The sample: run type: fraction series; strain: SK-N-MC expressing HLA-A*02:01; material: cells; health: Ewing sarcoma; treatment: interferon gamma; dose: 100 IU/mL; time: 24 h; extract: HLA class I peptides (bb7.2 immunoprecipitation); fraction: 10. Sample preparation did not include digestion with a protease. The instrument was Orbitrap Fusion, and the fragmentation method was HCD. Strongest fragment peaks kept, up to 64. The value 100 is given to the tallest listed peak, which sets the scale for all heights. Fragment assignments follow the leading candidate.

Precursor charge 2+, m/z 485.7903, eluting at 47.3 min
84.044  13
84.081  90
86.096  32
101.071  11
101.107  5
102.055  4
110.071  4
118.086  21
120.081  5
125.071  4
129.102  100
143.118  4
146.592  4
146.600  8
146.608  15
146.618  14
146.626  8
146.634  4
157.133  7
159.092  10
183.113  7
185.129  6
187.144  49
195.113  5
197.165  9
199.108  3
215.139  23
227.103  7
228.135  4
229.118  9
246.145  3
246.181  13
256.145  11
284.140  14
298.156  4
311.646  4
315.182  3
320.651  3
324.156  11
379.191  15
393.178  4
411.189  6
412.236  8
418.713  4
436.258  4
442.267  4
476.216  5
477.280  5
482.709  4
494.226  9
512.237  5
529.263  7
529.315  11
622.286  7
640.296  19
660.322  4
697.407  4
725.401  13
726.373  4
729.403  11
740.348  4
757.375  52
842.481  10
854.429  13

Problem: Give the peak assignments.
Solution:
- 118.086: y1 +V
- 246.181: y2 +K
- 529.315: y4 +PW
- 729.403: y6 +AE
- 842.481: y7 +L
- 442.267: b4
- 725.401: b6 +PW
- 101.107: a1
- 697.407: a6
- 477.280: precursor-NH3++
- 84.044: immonium E-H2O
- 84.081: immonium K-NH3
- 86.096: immonium L/I
- 102.055: immonium E
- 159.092: immonium W

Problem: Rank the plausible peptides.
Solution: KLAEPWKV
How sure: confident
Other possibilities: none
Probable co-eluting peptide: TLPPESTQV, 2+, precursor 486.26. Ions: b2 215.139, y2 246.145, y6 660.322, b7 726.373, y7 757.375, b8 854.429